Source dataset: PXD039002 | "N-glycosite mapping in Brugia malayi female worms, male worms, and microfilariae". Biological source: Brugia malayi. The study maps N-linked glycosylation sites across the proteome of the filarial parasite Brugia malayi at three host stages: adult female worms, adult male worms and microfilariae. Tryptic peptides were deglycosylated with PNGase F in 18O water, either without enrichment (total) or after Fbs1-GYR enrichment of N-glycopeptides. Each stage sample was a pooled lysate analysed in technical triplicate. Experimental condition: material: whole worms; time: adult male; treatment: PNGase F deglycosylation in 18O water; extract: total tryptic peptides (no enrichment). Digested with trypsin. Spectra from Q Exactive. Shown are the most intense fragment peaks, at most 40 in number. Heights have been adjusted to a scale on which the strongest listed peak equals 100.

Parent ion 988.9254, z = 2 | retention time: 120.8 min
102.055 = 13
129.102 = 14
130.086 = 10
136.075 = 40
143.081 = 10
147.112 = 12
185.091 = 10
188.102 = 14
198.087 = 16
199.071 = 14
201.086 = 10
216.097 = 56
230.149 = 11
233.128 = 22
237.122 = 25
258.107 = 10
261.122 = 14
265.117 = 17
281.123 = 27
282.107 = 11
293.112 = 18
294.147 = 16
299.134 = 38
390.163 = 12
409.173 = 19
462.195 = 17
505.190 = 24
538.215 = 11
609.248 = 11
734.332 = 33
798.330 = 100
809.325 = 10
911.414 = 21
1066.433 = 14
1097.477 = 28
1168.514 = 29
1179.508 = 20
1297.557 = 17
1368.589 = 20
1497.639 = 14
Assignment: NTTYEAEAGELPYEDM[+15.9949]K
Est. probability: 0.99
Precursor error: +0.3 ppm
Intensity explained: 93%
Bond coverage: 12 of 16
Protein match: BMA-UNC-87, isoform b (Bma-unc-87, A0A5S6PJF5)
Residues: 306-322
Measured neutral mass: 1975.836 Da
Residues whose order the peaks leave open: N1-T2, T3-Y4, G9-E10, P12-Y13
What each peak is:
| m/z | ion |
|---|---|
| 102.055 | immonium E |
| 129.102 | y1-H2O |
| 130.086 | y1-NH3 |
| 136.075 | immonium Y |
| 147.112 | y1 |
| 188.102 | a2 |
| 198.087 | b2-H2O |
| 199.071 | b2-NH3 |
| 201.086 | internal-EA |
| 216.097 | b2 |
| 230.149 | y2-CH4SO |
| 233.128 | internal-PY-CO |
| 237.122 | internal-TY-CO |
| 258.107 | internal-EAG |
| 261.122 | internal-PY |
| 265.117 | internal-TY |
| 293.112 | internal-YE |
| 294.147 | y2 |
| 299.134 | b3-H2O |
| 390.163 | internal-PYE |
| 409.173 | y3 |
| 462.195 | b4-H2O |
| 505.190 | internal-PYED |
| 538.215 | y4 |
| 609.248 | b5 |
| 734.332 | y6-CH4SO |
| 798.330 | y6 |
| 809.325 | b7 |
| 911.414 | y7 |
| 1066.433 | b10 |
| 1097.477 | y9 |
| 1168.514 | y10 |
| 1179.508 | b11 |
| 1297.557 | y11 |
| 1368.589 | y12 |
| 1497.639 | y13 |